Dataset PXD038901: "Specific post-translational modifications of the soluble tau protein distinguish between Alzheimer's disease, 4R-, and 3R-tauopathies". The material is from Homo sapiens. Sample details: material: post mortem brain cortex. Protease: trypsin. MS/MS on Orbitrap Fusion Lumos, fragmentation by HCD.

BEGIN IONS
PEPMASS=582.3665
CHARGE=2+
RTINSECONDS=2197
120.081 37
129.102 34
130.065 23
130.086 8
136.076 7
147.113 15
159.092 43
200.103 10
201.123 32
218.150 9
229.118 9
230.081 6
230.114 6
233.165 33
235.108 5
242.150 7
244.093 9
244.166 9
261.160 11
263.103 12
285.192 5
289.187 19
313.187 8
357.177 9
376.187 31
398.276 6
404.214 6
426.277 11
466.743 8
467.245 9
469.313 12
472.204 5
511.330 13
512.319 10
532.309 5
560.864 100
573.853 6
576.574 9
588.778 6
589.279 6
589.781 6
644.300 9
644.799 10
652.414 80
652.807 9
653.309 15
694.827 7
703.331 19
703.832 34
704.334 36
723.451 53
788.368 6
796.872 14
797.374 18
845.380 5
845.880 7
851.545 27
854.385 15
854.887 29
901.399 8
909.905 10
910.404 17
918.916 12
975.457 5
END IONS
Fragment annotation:
652.414 y6
723.451 y7 +A
851.545 y8 +K
426.277 y8++
511.330 y10++ +GL
200.103 b2 +[+43.0058]-VG
313.187 b3 +L
512.319 b5 +KA
285.192 a3
573.853 precursor-NH3++
Top hit: [+43.0058]-VGLKAPGIIPR
Chance of being right: 80%